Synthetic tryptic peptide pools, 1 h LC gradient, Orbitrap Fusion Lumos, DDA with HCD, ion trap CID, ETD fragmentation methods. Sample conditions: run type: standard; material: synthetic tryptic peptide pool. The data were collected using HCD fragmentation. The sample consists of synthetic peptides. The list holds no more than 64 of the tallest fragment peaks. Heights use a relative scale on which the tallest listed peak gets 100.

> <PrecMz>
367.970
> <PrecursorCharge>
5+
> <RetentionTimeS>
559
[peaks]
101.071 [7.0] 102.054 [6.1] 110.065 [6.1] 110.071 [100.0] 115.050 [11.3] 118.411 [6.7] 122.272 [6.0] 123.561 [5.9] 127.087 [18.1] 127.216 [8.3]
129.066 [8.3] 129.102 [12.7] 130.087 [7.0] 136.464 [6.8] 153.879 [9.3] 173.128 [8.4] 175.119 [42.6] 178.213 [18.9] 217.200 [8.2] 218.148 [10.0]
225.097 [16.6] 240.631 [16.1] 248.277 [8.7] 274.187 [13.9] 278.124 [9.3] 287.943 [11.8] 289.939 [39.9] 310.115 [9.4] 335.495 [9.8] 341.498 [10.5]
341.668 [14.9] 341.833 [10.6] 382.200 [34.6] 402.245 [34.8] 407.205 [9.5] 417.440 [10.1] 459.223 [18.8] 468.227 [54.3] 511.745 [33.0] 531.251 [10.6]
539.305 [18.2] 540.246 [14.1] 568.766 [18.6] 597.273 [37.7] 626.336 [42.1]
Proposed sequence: M(+15.99)SHTVAGGGSGDHSHQVR (prob. 99%)
Formula: C72H114N28O27S
Calculated mass: 1834.8129 Da
Matched intensity: 67%
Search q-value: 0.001
Stretches of unproven order: M1-A6, G11-D12
Labelled peaks: 110.071 H immonium; 468.227 y8++; 175.119 y1; 626.336 y5; 597.273 y12++; 402.245 y3; 382.200 y6++; 511.745 y9++; 459.223 y8-H2O++; 568.766 y11++; 539.305 y4; 225.097 internal SH; 540.246 y10++; 274.187 y2; 115.050 internal GG; 531.251 y10-H2O++; 341.833 y9+++ isotope; 341.498 y9+++; 310.115 internal GDH; 129.066 internal AG; 101.071 Q immonium